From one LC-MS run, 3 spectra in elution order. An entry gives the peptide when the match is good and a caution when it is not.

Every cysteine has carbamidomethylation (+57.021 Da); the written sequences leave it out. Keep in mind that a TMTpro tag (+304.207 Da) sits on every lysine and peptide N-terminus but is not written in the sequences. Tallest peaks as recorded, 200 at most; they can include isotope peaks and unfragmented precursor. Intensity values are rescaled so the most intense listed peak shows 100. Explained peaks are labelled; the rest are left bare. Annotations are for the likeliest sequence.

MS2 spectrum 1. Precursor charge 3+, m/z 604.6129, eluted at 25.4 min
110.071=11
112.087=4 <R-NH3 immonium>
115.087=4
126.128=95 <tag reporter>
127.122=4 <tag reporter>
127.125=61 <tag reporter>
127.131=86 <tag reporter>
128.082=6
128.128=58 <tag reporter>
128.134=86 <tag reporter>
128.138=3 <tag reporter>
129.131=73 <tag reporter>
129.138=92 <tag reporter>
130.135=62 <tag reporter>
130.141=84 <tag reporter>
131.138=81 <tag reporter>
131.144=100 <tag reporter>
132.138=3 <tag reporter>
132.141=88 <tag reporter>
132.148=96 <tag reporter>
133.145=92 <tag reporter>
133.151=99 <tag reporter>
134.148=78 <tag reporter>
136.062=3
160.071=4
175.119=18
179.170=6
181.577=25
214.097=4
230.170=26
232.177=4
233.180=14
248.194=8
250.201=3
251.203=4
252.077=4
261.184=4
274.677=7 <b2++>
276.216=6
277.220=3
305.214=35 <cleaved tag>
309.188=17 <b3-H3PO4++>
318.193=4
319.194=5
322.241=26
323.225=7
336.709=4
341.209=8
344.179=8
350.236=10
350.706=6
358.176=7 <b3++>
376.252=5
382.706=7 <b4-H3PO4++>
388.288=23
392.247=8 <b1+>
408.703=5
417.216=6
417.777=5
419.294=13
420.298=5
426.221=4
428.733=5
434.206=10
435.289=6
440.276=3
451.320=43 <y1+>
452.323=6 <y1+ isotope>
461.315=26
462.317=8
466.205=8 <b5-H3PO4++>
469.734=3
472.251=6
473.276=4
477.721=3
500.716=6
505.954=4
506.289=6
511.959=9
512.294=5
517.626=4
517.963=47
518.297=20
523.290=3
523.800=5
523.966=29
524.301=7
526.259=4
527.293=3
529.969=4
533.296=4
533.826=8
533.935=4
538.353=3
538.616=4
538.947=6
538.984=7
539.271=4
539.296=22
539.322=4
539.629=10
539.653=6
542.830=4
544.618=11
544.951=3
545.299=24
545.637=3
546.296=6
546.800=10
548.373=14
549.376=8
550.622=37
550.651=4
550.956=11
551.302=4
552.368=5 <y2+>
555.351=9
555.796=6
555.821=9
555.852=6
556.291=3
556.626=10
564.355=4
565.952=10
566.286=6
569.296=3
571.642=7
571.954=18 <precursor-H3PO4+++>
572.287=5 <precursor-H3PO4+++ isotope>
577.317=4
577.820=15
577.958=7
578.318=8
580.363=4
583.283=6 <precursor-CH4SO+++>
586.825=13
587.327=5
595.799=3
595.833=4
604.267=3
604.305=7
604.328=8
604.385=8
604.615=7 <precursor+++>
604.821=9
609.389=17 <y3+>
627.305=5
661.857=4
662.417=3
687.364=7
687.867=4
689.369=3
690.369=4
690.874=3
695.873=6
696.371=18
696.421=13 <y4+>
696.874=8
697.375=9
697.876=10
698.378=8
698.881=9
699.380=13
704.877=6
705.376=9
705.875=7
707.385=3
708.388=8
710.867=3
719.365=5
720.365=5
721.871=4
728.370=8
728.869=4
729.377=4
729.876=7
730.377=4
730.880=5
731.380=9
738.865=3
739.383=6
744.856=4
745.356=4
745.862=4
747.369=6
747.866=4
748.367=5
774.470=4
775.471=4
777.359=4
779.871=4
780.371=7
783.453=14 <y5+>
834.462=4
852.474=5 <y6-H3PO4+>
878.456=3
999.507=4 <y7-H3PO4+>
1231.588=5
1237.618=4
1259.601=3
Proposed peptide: SRS[Phospho]M[Oxidation]S[Phospho]SSGTK - firm, 98%
Molecular formula: C54[13C]14H122N16[15N]4O30P2S | Bonds covered: 8 of 9 | Observed mass: 1810.817 Da

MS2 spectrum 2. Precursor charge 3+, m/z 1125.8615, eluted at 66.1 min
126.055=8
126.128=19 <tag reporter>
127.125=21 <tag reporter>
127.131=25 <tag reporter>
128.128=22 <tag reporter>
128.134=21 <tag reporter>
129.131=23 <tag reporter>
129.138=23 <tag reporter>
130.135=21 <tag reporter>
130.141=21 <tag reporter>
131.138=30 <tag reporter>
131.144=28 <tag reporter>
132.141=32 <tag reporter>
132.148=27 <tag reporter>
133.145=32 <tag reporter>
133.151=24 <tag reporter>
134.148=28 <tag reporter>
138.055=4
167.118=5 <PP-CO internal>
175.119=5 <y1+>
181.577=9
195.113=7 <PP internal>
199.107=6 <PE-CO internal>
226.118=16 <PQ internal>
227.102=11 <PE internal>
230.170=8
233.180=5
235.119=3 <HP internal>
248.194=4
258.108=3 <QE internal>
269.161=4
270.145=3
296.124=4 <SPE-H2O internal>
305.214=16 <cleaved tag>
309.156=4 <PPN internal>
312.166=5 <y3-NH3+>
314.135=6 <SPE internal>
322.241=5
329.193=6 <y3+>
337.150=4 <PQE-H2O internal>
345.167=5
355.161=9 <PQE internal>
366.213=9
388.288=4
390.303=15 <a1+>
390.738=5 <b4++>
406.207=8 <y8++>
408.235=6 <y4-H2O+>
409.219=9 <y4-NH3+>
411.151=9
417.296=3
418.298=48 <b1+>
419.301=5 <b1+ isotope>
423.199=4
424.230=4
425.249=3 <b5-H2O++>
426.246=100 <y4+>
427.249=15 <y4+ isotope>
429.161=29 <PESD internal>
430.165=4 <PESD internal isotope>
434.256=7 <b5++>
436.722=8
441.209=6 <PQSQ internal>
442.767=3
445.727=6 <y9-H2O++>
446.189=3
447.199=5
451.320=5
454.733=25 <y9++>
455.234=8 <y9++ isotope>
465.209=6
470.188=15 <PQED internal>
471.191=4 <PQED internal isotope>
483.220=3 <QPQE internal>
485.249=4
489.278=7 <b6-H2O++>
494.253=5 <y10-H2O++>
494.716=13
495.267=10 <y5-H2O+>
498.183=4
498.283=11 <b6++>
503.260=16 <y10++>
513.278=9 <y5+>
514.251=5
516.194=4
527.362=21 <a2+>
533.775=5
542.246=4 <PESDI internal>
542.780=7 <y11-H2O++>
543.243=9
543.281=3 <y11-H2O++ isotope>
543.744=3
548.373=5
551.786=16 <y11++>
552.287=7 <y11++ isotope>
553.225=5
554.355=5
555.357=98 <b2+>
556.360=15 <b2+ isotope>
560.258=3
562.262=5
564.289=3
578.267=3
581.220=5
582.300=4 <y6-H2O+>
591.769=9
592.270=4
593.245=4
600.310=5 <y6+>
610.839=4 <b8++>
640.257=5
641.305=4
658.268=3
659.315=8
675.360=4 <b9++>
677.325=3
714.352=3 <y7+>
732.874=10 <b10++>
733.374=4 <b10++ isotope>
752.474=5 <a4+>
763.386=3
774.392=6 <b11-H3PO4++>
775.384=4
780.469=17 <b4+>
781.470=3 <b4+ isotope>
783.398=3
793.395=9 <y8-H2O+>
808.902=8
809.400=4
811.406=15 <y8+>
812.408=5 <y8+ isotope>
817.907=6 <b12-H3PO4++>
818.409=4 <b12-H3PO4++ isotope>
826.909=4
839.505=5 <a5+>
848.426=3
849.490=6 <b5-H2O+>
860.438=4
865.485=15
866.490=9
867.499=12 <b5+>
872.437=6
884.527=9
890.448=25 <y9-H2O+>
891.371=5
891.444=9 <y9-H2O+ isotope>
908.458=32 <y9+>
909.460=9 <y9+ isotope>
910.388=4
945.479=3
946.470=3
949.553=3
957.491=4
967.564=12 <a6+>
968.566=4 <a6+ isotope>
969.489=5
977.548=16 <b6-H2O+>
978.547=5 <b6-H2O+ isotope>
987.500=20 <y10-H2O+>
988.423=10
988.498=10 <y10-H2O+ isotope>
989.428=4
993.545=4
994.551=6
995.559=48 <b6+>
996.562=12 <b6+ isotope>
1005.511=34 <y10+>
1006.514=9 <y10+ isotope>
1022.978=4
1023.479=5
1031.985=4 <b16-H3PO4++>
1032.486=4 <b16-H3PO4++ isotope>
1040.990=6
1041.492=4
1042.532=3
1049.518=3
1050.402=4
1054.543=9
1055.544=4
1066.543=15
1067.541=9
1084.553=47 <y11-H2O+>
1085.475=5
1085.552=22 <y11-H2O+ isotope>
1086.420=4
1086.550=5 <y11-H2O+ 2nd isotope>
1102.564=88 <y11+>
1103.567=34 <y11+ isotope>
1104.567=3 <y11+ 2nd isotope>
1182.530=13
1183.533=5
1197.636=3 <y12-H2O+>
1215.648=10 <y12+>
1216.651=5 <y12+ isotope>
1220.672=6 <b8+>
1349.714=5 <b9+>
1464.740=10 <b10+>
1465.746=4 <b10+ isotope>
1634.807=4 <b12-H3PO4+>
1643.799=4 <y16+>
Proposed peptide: IHPQSQPQEDT[Phospho]SPESDIPPPPNSSPPGR - tentative, 60%; IHPQSQPQEDTS[Phospho]PESDIPPPPNSSPPGR - speculative, 35%
Observed mass: 3374.563 Da

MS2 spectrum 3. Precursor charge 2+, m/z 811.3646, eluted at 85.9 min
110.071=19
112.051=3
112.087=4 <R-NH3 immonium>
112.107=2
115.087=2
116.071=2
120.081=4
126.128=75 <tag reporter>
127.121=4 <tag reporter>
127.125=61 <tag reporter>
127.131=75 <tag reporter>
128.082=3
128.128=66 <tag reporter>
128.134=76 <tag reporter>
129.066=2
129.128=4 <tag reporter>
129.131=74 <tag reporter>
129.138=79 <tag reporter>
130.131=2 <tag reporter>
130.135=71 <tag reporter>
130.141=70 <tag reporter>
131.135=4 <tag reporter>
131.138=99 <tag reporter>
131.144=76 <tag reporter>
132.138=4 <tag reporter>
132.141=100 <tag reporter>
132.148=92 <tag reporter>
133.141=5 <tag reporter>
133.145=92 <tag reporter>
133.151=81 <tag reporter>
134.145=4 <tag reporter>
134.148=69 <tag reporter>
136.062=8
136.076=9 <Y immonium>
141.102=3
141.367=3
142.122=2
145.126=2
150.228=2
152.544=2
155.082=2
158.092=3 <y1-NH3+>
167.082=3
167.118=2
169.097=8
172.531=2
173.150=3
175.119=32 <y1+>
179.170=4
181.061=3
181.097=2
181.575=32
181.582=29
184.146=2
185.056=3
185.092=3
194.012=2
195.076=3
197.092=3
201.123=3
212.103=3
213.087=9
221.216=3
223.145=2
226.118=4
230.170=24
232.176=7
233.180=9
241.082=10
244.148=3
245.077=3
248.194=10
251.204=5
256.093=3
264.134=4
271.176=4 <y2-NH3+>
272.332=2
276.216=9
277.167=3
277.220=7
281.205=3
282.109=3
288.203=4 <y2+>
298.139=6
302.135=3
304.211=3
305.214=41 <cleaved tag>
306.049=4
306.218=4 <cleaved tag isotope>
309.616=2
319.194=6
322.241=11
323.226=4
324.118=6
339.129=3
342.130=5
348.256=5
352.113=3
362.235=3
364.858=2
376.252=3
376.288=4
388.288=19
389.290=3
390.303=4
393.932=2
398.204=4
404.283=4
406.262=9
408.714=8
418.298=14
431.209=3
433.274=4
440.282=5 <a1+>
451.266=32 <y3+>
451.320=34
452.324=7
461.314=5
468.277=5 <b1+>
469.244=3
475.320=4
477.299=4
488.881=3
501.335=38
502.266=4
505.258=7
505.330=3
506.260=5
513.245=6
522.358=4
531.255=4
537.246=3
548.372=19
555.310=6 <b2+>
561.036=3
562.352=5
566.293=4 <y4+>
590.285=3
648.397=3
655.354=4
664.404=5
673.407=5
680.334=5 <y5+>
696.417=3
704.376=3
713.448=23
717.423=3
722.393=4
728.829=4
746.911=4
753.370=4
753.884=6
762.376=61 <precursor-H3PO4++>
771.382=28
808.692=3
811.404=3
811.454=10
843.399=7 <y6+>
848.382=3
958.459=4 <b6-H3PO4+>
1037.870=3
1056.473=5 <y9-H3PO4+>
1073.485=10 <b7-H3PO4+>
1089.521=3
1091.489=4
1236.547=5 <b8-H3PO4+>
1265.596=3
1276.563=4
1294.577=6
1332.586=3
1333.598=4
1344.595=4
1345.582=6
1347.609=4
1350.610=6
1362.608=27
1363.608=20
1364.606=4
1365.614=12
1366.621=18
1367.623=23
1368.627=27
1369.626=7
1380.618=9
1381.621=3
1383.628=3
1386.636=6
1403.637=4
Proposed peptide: YSGS[Phospho]YNDYLR - good, 95%; YS[Phospho]GSYNDYLR - speculative, 5%
Molecular formula: C63[13C]7H102N15[15N]2O25P | Bonds covered: 8 of 9 | Observed mass: 1620.715 Da

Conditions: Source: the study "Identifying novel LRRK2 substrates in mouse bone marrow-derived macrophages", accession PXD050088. Source species: Mus musculus. Protease for the digest: trypsin. Setup: Orbitrap Eclipse, HCD.